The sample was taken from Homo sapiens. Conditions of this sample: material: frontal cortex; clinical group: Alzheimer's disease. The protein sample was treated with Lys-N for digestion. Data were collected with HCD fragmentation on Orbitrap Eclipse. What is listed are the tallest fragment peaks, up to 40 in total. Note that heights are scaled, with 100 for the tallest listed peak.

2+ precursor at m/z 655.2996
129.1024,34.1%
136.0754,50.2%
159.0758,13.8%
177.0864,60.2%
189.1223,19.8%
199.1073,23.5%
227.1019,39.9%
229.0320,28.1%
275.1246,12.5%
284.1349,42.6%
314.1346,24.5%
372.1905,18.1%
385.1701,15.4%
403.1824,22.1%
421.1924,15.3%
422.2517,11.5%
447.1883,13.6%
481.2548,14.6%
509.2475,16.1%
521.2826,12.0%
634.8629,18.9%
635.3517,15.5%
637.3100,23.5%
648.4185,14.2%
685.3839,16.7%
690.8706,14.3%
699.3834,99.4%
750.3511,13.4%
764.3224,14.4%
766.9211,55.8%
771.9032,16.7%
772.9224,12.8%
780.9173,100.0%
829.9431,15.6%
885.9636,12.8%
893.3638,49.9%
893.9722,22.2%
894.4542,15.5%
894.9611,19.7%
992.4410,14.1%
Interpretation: KM(+15.99)DSTANEVEAV
Confidence: probable
PTMs: oxidation on M2
Intensity explained: 11%
Bonds covered: 4 of 11
Protein: Protein disulfide-isomerase (P4HB, P07237)
Protein positions: 424-435
Organism: Homo sapiens
Neutral mass: 1308.585 Da
Order not fixed by the main ion series: K1-N7, A11-V12
Explained peaks:
189.1223 → y(2)
764.3224 → b(7)
893.3638 → b(8)
447.1883 → b(8)^2
992.4410 → b(9)